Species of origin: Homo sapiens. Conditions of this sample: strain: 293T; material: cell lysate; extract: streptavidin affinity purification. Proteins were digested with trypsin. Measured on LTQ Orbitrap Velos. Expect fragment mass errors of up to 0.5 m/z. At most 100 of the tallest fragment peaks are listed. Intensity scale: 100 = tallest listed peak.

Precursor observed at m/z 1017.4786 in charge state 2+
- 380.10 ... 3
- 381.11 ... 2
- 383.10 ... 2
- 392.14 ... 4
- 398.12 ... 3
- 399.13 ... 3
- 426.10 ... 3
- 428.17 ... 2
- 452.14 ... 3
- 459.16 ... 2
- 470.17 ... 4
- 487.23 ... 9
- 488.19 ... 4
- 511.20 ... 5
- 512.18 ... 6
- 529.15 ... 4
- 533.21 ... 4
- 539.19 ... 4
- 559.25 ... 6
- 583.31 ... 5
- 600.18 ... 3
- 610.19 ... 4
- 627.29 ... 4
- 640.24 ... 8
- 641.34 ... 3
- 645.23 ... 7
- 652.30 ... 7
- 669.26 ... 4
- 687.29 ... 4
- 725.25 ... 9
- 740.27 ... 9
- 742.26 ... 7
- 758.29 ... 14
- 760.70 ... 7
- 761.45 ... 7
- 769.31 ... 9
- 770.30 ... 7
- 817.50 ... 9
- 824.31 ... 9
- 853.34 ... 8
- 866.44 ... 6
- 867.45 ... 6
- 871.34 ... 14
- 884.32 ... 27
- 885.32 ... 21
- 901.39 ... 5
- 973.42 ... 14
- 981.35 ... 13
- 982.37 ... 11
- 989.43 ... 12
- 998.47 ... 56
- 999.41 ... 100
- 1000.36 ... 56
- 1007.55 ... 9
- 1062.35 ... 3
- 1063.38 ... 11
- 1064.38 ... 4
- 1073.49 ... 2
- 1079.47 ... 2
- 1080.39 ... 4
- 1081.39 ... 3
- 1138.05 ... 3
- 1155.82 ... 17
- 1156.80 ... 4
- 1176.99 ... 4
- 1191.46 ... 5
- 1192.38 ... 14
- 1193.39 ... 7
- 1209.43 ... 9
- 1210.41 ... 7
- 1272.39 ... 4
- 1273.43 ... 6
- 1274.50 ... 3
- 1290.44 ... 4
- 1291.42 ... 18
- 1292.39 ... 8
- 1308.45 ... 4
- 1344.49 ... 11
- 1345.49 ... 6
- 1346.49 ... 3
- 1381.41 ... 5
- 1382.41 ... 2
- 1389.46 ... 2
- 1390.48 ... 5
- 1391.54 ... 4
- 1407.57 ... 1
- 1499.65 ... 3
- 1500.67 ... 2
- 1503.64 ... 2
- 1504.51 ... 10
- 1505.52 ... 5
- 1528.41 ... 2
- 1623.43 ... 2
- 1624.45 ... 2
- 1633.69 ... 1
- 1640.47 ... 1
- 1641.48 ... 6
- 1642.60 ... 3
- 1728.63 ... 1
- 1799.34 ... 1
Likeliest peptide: no peptide assigned
Neutral mass: 2032.943 Da